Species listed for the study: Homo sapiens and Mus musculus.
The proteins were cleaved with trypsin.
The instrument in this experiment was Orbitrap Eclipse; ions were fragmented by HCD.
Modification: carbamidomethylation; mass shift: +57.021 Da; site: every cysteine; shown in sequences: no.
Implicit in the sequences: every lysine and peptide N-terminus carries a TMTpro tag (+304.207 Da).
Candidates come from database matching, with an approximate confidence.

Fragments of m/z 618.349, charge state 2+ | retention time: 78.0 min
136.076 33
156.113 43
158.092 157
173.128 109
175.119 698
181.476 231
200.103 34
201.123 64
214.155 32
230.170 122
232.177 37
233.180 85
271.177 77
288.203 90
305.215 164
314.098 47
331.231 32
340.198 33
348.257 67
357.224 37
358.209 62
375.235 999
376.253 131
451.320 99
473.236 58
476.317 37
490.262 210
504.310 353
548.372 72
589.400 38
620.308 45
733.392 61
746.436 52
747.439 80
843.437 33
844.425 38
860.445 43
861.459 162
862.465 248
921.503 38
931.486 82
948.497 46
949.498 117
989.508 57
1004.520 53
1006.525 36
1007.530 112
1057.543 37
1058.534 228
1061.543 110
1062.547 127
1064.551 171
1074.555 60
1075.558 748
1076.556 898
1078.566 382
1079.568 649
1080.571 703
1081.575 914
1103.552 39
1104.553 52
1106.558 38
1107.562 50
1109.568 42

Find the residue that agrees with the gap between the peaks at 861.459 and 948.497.
Subtraction gives 87.038, which matches the residue mass of serine (S) (87.032).

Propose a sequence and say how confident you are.
AQIEDSLR
Confidence: 99%

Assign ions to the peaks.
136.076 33 ?
156.113 43 ?
158.092 157 y1-NH3
173.128 109 ?
175.119 698 y1
181.476 231 ?
200.103 34 ?
201.123 64 ?
214.155 32 ?
230.170 122 ?
232.177 37 ?
233.180 85 ?
271.177 77 y2-NH3
288.203 90 y2
305.215 164 cleaved tag
314.098 47 ?
331.231 32 ?
340.198 33 ?
348.257 67 a1
357.224 37 y3-H2O
358.209 62 y3-NH3
375.235 999 y3
376.253 131 b1
451.320 99 ?
473.236 58 y4-NH3
476.317 37 a2
490.262 210 y4
504.310 353 b2
548.372 72 ?
589.400 38 a3
620.308 45 ?
733.392 61 ?
746.436 52 b4
747.439 80 ?
843.437 33 ?
844.425 38 ?
860.445 43 y7
861.459 162 b5
862.465 248 ?
921.503 38 ?
931.486 82 ?
948.497 46 b6
949.498 117 ?
989.508 57 ?
1004.520 53 ?
1006.525 36 ?
1007.530 112 ?
1057.543 37 ?
1058.534 228 ?
1061.543 110 ?
1062.547 127 ?
1064.551 171 ?
1074.555 60 ?
1075.558 748 ?
1076.556 898 ?
1078.566 382 ?
1079.568 649 ?
1080.571 703 ?
1081.575 914 ?
1103.552 39 ?
1104.553 52 ?
1106.558 38 ?
1107.562 50 ?
1109.568 42 ?

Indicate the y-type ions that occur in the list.
y1, y2, y3, y4 and y7.

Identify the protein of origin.
Coiled-coil domain-containing protein 124 (Ccdc124, Q9D8X2, Mus musculus), residues 97 to 104.

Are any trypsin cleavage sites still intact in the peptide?
None were missed.

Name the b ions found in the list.
b1, b2, b4, b5 and b6.